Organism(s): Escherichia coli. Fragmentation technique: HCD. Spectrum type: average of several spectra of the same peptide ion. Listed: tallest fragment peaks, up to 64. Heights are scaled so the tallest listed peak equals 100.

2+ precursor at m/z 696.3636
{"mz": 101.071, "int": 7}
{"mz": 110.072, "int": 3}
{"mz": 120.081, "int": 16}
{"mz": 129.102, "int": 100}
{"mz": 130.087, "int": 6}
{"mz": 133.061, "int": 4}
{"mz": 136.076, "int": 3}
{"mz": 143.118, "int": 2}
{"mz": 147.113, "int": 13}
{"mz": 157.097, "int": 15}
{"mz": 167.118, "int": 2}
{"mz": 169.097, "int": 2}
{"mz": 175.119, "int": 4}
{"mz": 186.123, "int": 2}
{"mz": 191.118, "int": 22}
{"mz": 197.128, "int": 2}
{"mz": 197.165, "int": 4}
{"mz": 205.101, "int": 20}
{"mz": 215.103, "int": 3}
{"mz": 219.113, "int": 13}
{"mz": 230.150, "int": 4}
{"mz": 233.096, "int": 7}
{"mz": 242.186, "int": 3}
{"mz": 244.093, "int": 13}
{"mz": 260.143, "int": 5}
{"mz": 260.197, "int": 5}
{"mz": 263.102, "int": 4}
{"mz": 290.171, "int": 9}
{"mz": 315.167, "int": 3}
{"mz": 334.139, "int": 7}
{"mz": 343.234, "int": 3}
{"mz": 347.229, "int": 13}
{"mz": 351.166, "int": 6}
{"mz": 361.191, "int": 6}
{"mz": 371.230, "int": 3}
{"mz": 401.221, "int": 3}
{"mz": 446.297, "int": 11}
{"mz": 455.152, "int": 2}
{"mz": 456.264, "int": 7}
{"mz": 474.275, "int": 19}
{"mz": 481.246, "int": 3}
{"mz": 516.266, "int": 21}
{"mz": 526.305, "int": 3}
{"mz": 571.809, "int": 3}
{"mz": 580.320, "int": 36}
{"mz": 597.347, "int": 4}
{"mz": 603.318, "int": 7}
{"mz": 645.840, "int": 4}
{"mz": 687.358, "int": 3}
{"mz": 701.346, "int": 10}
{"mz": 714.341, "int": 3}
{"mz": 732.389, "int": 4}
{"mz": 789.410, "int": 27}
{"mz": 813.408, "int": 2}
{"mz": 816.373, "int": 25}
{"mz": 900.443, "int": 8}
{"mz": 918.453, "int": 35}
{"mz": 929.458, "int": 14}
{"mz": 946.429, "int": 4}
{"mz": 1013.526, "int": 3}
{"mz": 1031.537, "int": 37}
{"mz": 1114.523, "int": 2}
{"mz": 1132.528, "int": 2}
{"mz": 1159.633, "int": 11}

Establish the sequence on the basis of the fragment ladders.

The precursor sits at m/z 696.3636 with charge 2+, so the neutral mass is 1390.713 Da.

The y series goes from the C-terminus, and its starting value is water plus a proton (19.018):
y1 147.113: +128.095 = K
y2 260.197: +113.084 = L/I
y3 347.229: +87.032 = S
y4 446.297: +99.068 = V
y? 732.389: +286.092 = an unassigned stretch
y? 789.410: +57.021 = G
y? 918.453: +129.043 = E
y? 1031.537: +113.084 = L/I
y? 1159.633: +128.096 = K
End of the y ladder to MH+: 232.09 = a mass that would fit M + T

b series, read from the N-terminus, beginning at a proton (1.007):
b2 233.096: +232.089 = a mass that would fit M + T
b3 361.191: +128.095 = K
b4 474.275: +113.084 = L/I
b5 603.318: +129.043 = E
b? 946.429: +343.111 = an unassigned stretch
b? 1132.528: +186.099 = a mass that would fit W, or S + V
How far from the last b ion to MH+ minus water? 241.18 = a mass that would fit K + L/I

Sequence with mass gaps: [232.089]KLEG[286.092]VSLK. Read L as L or I.

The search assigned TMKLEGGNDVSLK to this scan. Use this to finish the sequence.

Gap 232.089 -> TM (232.088)
Gap 286.092 -> GND (286.091)
Peptide mass: 1390.713 Da (calculated).

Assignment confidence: very strong
Labelled peaks: 129.10 is y1-H2O | 130.09 is y1-NH3 | 147.11 is y1 | 205.10 is a2 | 215.10 is internal DV | 233.10 is b2 | 242.19 is y2-H2O | 244.09 is internal EGG | 260.14 is internal MK | 260.20 is y2 | 347.23 is y3 | 361.19 is b3 | 371.23 is internal KLE | 446.30 is y4 | 456.26 is b4-H2O | 474.28 is b4 | 571.81 is y11-NH3^2 | 580.32 is y11^2 | 603.32 is b5 | 645.84 is y12^2 | 687.36 is prec-H2O^2 | 732.39 is y7 | 789.41 is y8 | 900.44 is y9-H2O | 918.45 is y9 | 946.43 is b9 | 1013.53 is y10-H2O | 1031.54 is y10 | 1114.52 is b11-H2O | 1132.53 is b11 | 1159.63 is y11